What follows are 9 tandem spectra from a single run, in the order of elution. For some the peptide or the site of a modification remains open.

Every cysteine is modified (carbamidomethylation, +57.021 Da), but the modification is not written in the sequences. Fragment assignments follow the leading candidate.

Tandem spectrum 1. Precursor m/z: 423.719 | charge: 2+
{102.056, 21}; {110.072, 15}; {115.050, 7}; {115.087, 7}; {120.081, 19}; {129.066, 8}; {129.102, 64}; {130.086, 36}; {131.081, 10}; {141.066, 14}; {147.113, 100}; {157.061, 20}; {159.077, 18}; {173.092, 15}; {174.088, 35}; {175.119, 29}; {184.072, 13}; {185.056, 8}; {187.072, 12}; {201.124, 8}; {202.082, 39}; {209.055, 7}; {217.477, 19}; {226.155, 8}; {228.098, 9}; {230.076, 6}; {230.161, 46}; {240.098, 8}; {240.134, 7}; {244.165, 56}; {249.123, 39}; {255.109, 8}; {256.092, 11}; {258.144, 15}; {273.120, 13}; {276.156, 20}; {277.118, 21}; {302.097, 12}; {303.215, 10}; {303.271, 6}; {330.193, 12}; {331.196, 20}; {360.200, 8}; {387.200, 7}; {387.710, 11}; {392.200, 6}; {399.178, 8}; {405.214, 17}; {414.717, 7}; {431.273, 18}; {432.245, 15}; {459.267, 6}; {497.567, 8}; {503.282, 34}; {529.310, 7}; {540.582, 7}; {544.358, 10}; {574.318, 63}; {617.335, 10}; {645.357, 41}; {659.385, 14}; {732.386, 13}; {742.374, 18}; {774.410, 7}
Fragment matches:
ion	m/z
y1	147.11
y1-H2O	129.10
y6	574.32
y2	244.17
y7	645.36
b2	202.08
y1-NH3	130.09
a2	174.09
y5	503.28
y3	331.20
int SA	159.08
int AT	173.09
y4	432.25
int SA-H2O	141.07
y8	732.39
b2-H2O	184.07
b3	273.12
b3-NH3	256.09
int SA-CO	131.08
b3-H2O	255.11
y2-H2O	226.16
b2-NH3	185.06
prec-H2O++	414.72
Leading candidate: NSAAATSPK
Match confidence: 99%
Mods: none; Share of listed intensity explained: 54%; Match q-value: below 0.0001; Protein: Calcium/calmodulin-dependent protein kinase type II subunit beta (CAMK2B, Q13554)

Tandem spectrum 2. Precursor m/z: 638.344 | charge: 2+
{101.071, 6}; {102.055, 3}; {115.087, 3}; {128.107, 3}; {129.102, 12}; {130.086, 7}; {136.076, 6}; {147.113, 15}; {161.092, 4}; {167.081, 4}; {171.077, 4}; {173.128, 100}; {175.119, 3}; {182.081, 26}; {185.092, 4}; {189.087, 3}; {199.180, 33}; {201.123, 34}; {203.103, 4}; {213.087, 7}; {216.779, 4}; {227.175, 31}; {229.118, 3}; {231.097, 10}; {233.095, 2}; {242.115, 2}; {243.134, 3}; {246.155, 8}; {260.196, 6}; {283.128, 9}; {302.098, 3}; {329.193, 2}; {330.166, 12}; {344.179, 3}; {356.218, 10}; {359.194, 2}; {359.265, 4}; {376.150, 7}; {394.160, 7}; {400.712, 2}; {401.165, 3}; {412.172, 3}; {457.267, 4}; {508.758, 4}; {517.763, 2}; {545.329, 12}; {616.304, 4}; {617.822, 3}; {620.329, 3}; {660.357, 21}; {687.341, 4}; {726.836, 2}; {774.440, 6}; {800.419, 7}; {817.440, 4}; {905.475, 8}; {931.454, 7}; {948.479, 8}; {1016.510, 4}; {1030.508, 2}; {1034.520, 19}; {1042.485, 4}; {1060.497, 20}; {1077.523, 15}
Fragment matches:
ion	m/z
y9	1034.52
y1	147.11
y1-H2O	129.10
y8	905.48
b7	800.42
y1-NH3	130.09
y2	260.20
b9	1016.51
b9++	508.76
imm E	102.06
y9++	517.76
b7++	400.71
Leading candidate: KLEEDKGDTLK
Match confidence: 90%
Mods: none; Share of listed intensity explained: 15%; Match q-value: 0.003; Protein: Polypeptide N-acetylgalactosaminyltransferase 18 (GALNT18, Q6P9A2)

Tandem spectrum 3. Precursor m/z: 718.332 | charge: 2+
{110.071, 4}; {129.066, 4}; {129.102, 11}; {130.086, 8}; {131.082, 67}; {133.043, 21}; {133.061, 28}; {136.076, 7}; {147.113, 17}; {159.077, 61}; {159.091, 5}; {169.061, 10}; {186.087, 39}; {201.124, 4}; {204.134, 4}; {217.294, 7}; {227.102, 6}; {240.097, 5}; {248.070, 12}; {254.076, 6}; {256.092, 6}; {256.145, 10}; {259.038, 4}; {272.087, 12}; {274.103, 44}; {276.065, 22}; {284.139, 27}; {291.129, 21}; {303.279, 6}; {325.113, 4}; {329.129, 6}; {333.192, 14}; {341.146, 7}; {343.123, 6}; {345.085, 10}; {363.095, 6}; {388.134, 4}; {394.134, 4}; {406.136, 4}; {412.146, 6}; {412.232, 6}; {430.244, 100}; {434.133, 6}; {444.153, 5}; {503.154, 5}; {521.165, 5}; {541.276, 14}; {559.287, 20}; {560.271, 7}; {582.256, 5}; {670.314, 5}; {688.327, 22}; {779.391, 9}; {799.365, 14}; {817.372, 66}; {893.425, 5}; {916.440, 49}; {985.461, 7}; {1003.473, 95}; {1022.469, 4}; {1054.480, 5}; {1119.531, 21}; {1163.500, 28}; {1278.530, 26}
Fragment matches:
ion	m/z
b2	186.09
y10	1119.53
y1	147.11
y1-H2O	129.10
b2-NH3	169.06
y7	779.39
y1-NH3	130.09
imm Y	136.08
y10++	560.27
y8	893.43
y2	204.13
y9	1022.47
Leading candidate: GQMPENPYSEVGK
Match confidence: 90%
Mods: none; Share of listed intensity explained: 13%; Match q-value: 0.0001; Protein: SH3 and multiple ankyrin repeat domains protein 2 (SHANK2, Q9UPX8)
Apparently also in the isolation window: SADCSVEEEPWK, 2+, precursor 718.80. Ions: b2 159.08, b3 274.10, y2 333.19, y3 430.24, b4 434.13, b5 521.17, y4 559.29, y5 688.33, y6 817.37, y7 916.44, y8 1003.47, y9 1163.50, y10 1278.53

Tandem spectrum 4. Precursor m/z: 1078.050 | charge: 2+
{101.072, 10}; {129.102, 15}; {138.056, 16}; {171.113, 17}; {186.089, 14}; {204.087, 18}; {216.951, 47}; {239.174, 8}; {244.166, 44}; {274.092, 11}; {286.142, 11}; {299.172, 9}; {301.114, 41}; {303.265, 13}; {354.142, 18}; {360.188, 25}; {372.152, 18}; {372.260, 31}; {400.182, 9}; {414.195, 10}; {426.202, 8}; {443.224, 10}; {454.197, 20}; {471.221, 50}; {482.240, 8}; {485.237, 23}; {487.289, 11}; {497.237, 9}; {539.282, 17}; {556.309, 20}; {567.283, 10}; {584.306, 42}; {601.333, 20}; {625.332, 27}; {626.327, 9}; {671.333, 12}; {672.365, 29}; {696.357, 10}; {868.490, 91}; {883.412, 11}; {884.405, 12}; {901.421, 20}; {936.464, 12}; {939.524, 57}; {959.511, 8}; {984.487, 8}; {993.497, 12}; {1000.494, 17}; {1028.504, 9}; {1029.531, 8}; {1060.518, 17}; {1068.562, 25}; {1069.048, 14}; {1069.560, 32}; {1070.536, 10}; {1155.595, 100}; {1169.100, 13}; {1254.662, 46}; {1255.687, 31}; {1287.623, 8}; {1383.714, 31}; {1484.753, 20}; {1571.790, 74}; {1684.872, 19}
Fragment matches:
ion	m/z
y11	1155.60
y8	868.49
y15	1571.79
y9	939.52
b5	471.22
y12	1254.66
y2	244.17
b6	584.31
int DGQ	301.11
y10 isotope	1069.56
y3	372.26
y13	1383.71
y6	672.37
int PVANDK	625.33
y10	1068.56
y14	1484.75
y5	601.33
b9	901.42
a6	556.31
b5-NH3	454.20
y16	1684.87
int ADGQ	372.15
b2	171.11
b10	1000.49
y1-H2O	129.10
int GQ	186.09
prec-H2O++	1069.05
b9-NH3	884.41
b7	671.33
b9-H2O	883.41
y4	487.29
b3	286.14
imm Q	101.07
b6-NH3	567.28
a5	443.22
int DGQI	414.20
int PVAND	497.24
int VAND	400.18
int GQI	299.17
y20++	1028.50
b13	1287.62
y19-NH3++	984.49
Leading candidate: VADGQISTEVSEAPVANDKPK
Match confidence: 99%
Mods: none; Share of listed intensity explained: 76%; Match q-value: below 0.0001; Protein: Sodium- and chloride-dependent GABA transporter 1 (SLC6A1, P30531)

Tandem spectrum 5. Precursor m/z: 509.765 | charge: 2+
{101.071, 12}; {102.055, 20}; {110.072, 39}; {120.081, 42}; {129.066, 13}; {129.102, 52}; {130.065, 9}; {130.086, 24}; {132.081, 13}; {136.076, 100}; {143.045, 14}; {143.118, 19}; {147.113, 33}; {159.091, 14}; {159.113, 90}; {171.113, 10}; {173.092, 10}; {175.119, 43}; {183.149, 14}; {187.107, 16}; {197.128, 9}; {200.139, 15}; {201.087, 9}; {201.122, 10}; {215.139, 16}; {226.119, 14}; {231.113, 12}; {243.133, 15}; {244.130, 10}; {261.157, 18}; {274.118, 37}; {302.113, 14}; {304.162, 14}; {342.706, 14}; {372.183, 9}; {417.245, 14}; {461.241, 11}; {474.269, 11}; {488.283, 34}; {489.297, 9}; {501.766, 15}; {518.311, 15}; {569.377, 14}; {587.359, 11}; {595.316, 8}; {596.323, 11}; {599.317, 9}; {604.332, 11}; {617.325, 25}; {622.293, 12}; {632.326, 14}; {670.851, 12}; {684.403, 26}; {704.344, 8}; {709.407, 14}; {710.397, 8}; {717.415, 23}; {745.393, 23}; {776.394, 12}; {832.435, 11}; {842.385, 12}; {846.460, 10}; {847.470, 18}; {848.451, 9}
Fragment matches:
ion	m/z
y1	175.12
imm E	102.06
a2	215.14
y4	518.31
b2	243.13
y6	776.39
Leading candidate: LEEELVMR
Match confidence: 80%
Lower-ranked matches: DWLDKVDK (10%)

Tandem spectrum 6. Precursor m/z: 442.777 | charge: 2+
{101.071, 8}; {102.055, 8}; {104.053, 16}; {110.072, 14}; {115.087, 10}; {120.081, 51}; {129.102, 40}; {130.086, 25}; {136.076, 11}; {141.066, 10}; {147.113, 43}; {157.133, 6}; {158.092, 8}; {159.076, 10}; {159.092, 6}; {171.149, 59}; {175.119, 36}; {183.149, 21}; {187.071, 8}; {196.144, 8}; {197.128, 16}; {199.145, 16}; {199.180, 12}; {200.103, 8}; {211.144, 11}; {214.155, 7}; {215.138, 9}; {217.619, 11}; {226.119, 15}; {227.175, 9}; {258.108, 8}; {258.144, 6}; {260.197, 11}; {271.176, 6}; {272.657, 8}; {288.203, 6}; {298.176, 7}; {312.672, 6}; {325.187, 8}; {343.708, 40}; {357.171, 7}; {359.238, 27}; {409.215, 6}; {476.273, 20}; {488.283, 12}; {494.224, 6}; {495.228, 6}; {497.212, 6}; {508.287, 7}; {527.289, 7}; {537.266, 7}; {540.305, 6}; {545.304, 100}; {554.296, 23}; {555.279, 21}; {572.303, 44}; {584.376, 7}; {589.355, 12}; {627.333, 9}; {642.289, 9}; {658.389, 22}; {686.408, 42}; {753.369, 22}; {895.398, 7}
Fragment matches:
ion	m/z
a2	171.15
y1	147.11
y6	686.41
y6++	343.71
y1-H2O	129.10
y1-NH3	130.09
y4	476.27
b2	199.15
y5	589.36
imm E	102.06
int PLS	298.18
y2-H2O	258.14
int PLSLE	540.31
Leading candidate: VVPLSLEK
Match confidence: 98%
Mods: none; Share of listed intensity explained: 31%; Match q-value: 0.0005; Protein: G protein-regulated inducer of neurite outgrowth 1 (GPRIN1, Q7Z2K8)
Apparently also in the isolation window: KLENSPLGEALR, 3+, precursor 442.92. Ions: y1 175.12, y2 288.20, y3 359.24, y4 488.28, y5 545.30, b5 572.30, y6 658.39

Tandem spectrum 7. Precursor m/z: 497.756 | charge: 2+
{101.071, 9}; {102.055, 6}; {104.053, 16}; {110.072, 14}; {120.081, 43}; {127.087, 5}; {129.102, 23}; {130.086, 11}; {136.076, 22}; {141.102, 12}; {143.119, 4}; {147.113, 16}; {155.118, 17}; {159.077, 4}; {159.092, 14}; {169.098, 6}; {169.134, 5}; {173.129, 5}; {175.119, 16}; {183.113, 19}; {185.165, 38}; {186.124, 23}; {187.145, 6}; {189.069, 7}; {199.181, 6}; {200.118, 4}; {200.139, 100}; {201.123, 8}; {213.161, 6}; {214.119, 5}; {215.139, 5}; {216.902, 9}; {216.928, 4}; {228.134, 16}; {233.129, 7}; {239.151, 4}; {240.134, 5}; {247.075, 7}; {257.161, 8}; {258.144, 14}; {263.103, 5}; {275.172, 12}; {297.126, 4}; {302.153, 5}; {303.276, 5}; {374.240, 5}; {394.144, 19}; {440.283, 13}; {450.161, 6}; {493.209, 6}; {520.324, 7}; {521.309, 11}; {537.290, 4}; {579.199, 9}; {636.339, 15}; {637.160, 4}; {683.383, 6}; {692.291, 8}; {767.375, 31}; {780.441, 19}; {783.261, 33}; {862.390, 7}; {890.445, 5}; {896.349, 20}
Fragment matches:
ion	m/z
a2	200.14
imm F	120.08
y6	767.38
y1-H2O	129.10
int MDF	394.14
b2	228.13
imm M	104.05
y1	147.11
y5	636.34
y2-NH3	258.14
y2	275.17
y4	521.31
y1-NH3	130.09
imm Q	101.07
y2-H2O	257.16
int MDFV	493.21
y3	374.24
Leading candidate: NIMDFVQK
Match confidence: 99%
Mods: none; Share of listed intensity explained: 44%; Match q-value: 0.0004; Protein: Tetraspanin-15 (TSPAN15, O95858)

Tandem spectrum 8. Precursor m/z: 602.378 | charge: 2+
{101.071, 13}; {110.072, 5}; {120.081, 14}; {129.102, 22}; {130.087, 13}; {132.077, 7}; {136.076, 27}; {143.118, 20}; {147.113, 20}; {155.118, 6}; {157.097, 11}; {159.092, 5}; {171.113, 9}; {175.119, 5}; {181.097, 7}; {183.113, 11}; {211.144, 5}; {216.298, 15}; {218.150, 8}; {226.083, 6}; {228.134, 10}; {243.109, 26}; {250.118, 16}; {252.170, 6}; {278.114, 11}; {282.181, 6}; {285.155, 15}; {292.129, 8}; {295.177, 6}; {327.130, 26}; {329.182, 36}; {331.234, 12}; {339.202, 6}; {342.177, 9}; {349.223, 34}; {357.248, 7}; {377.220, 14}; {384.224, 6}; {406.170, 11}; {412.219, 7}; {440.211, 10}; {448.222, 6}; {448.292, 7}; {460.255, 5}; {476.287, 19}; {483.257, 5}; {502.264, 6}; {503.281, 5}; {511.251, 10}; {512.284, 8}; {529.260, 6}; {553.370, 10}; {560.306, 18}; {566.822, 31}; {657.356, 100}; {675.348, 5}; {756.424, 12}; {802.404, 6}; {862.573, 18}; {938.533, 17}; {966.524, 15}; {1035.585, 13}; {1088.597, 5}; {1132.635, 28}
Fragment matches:
ion	m/z
b2	243.11
y1-H2O	129.10
y1	147.11
y8	862.57
y1-NH3	130.09
imm Q	101.07
y5	553.37
b3	342.18
y3	357.25
b2-NH3	226.08
Leading candidate: NQVPIVPVPLK
Match confidence: 90%
Mods: none; Share of listed intensity explained: 17%; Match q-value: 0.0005; Protein: Microtubule-associated protein 6 (MAP6, Q96JE9)

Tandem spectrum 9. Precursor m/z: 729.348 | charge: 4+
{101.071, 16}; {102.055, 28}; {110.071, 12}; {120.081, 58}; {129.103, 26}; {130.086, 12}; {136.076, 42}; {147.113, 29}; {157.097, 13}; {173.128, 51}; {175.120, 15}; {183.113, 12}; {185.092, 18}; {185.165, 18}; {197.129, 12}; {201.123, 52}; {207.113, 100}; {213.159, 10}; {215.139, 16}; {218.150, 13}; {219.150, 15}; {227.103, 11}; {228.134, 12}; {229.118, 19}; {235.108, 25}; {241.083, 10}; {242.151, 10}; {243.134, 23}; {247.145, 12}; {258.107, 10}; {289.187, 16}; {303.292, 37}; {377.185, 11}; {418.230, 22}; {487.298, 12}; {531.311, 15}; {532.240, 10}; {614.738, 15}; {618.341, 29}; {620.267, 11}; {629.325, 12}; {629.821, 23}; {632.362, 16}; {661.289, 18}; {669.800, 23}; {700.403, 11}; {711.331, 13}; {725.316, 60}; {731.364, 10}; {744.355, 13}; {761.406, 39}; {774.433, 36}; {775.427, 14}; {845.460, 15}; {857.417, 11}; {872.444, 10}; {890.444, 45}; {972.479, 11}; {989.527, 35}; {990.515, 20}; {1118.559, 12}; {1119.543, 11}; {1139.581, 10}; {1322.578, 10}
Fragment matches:
ion	m/z
a2	207.11
imm F	120.08
y2-NH3	201.12
y8	890.44
imm Y	136.08
y7	761.41
y1	147.11
imm E	102.06
y1-H2O	129.10
b2	235.11
int IE	243.13
y4	418.23
int EV	229.12
int PS	185.09
y6	632.36
y3	289.19
imm Q	101.07
int TI	215.14
y5	531.31
int PS-CO	157.10
y2	218.15
int VQ	228.13
y10	1118.56
imm H	110.07
int TI-H2O	197.13
y1-NH3	130.09
int QI	242.15
int QE	258.11
y8-H2O	872.44
Leading candidate: SFPSYYTSHVQEEQIEVEETIEAAK
Match confidence: 90%
Mods: none; Share of listed intensity explained: 53%; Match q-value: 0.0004; Protein: Neurofilament light polypeptide (NEFL, P07196)

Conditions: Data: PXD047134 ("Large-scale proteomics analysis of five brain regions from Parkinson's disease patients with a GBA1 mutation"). Taxonomy: Homo sapiens. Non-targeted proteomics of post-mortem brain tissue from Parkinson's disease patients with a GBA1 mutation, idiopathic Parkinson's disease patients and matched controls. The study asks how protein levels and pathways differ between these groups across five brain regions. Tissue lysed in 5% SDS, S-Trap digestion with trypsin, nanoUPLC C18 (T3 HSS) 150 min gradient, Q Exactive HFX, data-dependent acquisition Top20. The sample: material: brain tissue; clinical group: control. The digest was prepared with trypsin. The experiment used HCD for fragmentation.